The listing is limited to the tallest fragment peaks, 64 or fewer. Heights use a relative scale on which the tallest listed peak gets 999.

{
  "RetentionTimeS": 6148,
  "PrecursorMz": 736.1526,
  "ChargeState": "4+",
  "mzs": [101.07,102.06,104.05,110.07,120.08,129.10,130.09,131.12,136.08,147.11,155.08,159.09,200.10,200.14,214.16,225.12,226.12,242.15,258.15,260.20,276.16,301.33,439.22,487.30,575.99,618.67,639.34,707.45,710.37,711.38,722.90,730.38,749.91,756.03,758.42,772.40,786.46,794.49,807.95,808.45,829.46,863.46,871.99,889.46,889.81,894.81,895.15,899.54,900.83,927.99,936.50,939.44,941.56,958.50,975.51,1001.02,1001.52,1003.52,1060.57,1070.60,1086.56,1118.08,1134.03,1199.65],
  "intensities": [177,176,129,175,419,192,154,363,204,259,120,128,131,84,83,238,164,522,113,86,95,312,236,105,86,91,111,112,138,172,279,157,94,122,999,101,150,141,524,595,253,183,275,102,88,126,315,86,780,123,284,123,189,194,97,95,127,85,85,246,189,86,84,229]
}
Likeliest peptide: IQPRVISFEEQVASIRQHLASIYEK (confidence 99%)
Modifications: none
Monoisotopic mass: 2940.5821 Da
Precursor error: -0.3 ppm
Observed mass: 2940.581 Da
Marked peaks: Q immonium 101.07 | E immonium 102.06 | H immonium 110.07 | F immonium 120.08 | y1-H2O 129.10 | y1-NH3 130.09 | Y immonium 136.08 | y1 147.11 | a2 214.16 | b2-NH3 225.12 | int. QP 226.12 | b2 242.15 | y2-H2O 258.15 | y2 276.16 | y3 439.22 | b16 3+ 618.67 | y5 639.34 | b6 707.45 | y6 710.37 | y12 2+ 722.90 | y13-NH3 2+ 749.91 | y13 2+ 758.42 | b7 794.49 | y14 2+ 807.95 | y14 2+ iso1 808.45 | y15-NH3 2+ 863.46 | y15 2+ 871.99 | y23 3+ 900.83 | y16-NH3 2+ 927.99 | y16 2+ 936.50 | b8 941.56 | y17 2+ 1001.02 | y17 2+ iso1 1001.52 | b9 1070.60 | y19 2+ 1118.08 | b10 1199.65

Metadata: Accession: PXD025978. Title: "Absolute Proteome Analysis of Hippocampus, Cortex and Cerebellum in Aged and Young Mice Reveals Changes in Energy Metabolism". Sample origin: Mus musculus. Sample details: strain: C57BL/10J; extract: SDS lysate, MED FASP LysC and trypsin digest. Digestion was done with trypsin. Precursors were fragmented using HCD; instrument: Q Exactive HF.